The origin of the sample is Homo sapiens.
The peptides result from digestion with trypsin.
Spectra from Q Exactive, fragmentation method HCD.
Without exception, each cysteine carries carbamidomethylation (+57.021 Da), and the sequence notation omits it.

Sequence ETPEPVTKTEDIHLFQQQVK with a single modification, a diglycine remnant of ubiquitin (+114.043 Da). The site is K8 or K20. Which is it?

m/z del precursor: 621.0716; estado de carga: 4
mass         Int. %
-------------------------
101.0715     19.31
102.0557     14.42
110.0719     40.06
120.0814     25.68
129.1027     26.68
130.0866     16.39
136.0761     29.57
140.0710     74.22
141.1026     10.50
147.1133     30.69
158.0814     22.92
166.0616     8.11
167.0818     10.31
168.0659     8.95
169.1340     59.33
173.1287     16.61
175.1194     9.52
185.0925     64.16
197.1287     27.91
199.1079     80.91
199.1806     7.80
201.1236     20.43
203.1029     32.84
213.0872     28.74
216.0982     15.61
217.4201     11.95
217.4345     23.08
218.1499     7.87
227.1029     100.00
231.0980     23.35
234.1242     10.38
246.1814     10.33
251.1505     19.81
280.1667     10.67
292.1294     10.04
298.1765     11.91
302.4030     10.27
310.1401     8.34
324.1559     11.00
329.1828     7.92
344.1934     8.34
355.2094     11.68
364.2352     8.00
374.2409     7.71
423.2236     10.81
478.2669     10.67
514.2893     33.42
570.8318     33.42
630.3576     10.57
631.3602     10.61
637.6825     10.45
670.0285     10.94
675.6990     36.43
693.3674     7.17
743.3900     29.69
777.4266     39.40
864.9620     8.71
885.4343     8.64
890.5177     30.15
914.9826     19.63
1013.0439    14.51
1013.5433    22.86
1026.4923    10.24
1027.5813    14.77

The fragment evidence, y8²⁺ at 514.2893, y9²⁺ at 570.8318 and y6 at 777.4266, agrees with K8 but not with K20. The location is K8: ETPEPVTK[GG]TEDIHLFQQQVK.

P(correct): 99%
Fragment ions: Imm-Q 101.0715 | a1 102.0557 | Imm-H 110.0719 | Imm-F 120.0814 | y1-H2O 129.1027 | y1-NH3 130.0866 | y1 147.1133 | a2 203.1029 | b2-H2O 213.0872 | b2 231.0980 | y2 246.1814 | int(PVT-H2O) 280.1667 | int(PVT) 298.1765 | b3-H2O 310.1401 | int(PEP) 324.1559 | int(IHL) 364.2352 | y3 374.2409 | int(PEPV) 423.2236 | y8²⁺ 514.2893 | y9²⁺ 570.8318 | y5 630.3576 | y16³⁺ 675.6990 | y12²⁺ 743.3900 | y6 777.4266 | y7 890.5177 | y14²⁺ 914.9826 | y16²⁺ 1013.0439 | y16²⁺ M+1 1013.5433